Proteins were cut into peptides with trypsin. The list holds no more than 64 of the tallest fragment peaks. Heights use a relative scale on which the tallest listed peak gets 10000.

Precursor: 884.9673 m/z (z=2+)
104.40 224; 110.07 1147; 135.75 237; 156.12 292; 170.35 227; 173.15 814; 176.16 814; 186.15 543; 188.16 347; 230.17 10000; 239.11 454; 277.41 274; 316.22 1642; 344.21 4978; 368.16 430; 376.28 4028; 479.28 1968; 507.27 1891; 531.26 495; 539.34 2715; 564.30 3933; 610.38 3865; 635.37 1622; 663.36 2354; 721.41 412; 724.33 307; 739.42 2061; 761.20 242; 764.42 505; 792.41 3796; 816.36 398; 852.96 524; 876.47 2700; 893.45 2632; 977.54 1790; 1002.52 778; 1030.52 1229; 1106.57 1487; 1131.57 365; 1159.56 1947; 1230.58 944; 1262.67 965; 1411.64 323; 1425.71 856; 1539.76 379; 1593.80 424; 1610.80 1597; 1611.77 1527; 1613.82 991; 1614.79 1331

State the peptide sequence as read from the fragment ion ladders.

Neutral precursor mass: 1767.920 Da, from m/z 884.9673 at charge 2+.

The y ions, taken from the C-terminus, build up from water plus a proton (19.018):
y1 376.28: +357.26 = K(+229.16)
y2 539.34: +163.06 = Y
y3 610.38: +71.04 = A
y4 739.42: +129.04 = E
y5 876.47: +137.05 = H
y6 977.54: +101.07 = T
y7 1106.57: +129.03 = E
y? 1262.67: +156.10 = a gap, perhaps R, or G + V
y? 1425.71: +163.04 = Y
Remaining mass between the last y ion and MH+: 343.22 = N with the terminal +229.16

Here is the b series, read from the N-terminus and starting from a proton (1.007):
b1 344.21: +343.20 = N with the terminal +229.16
b2 507.27: +163.06 = Y
b3 564.30: +57.03 = G
b4 663.36: +99.06 = V
b5 792.41: +129.05 = E
b6 893.45: +101.04 = T
b7 1030.52: +137.07 = H
b8 1159.56: +129.04 = E
b9 1230.58: +71.02 = A
Mass difference, last b ion to MH+ minus H2O: 520.34 = a gap, perhaps K(+229.16) + Y

Match = [TMT6plex]-NYGVETHEAYK[TMT6plex], mass (calc.) = 1767.920 Da.

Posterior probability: 0.99
Annotated peaks: 110.07 = imm H; 230.17 = cleaved tag; 239.11 = int TH; 316.22 = a1; 344.21 = b1; 368.16 = int ETH; 376.28 = y1; 479.28 = a2; 507.27 = b2; 539.34 = y2; 564.30 = b3; 610.38 = y3; 635.37 = a4; 663.36 = b4; 721.41 = y4-H2O; 739.42 = y4; 764.42 = a5; 792.41 = b5; 876.47 = y5; 893.45 = b6; 977.54 = y6; 1002.52 = a7; 1030.52 = b7; 1106.57 = y7; 1131.57 = a8; 1159.56 = b8; 1230.58 = b9; 1262.67 = y9; 1425.71 = y10